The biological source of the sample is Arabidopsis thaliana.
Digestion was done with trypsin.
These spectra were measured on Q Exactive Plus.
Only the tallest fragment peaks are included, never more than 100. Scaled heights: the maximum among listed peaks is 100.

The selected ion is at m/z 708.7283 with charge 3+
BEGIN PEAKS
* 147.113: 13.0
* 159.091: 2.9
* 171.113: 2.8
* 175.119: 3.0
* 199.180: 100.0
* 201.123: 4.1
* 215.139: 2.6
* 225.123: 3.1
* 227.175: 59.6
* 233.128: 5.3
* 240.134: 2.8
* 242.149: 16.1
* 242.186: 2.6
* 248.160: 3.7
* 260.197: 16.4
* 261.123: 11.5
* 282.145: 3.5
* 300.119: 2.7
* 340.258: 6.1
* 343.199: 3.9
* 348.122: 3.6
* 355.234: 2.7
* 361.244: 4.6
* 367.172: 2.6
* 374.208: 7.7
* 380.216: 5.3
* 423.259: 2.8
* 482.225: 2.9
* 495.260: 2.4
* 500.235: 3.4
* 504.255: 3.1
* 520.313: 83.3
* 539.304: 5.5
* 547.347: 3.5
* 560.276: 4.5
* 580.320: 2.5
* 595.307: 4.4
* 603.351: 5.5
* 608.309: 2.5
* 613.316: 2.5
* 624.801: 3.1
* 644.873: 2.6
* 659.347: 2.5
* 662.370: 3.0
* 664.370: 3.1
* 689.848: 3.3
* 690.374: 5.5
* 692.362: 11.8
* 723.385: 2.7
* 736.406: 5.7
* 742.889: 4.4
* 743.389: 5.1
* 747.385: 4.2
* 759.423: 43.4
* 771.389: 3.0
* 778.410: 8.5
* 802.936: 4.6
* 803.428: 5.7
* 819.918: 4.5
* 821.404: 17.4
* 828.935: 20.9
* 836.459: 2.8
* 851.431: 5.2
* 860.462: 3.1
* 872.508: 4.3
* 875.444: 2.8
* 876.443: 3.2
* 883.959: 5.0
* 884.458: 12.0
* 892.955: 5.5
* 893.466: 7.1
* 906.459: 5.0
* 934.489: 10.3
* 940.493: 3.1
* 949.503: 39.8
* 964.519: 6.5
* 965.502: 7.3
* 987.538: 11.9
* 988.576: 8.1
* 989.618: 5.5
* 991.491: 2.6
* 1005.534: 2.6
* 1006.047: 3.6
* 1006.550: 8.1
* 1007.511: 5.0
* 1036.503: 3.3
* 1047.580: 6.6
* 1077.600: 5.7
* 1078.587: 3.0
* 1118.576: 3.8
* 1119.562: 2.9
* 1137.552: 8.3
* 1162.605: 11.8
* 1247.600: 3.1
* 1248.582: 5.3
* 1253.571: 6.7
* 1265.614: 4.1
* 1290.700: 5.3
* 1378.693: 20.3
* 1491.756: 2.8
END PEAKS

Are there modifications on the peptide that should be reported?
No, none to report.

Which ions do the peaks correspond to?
147.113 y(1); 199.180 a(2); 227.175 b(2); 233.128 internal PY-CO; 242.149 internal LQ; 242.186 y(2)-H2O; 260.197 y(2); 261.123 internal PY; 340.258 b(3); 343.199 internal LQT; 355.234 internal ILQ; 367.172 internal TAGH; 374.208 internal PYL; 423.259 y(3); 520.313 y(4); 539.304 b(10)++; 692.362 y(6); 742.889 y(13)++; 743.389 y(13)++ iso1; 778.410 y(14)++; 802.936 b(15)++; 821.404 y(7); 828.935 y(15)++; 883.959 y(16)-H2O++; 892.955 y(16)++; 934.489 y(8); 940.493 y(17)-H2O++; 949.503 y(17)++; 1006.047 y(18)++; 1006.550 y(18)++ iso1; 1047.580 y(9); 1077.600 b(10); 1162.605 y(10); 1290.700 y(11)

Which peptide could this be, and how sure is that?
#1 LILQTAGHKDLLEGDPYLK, confident, 99%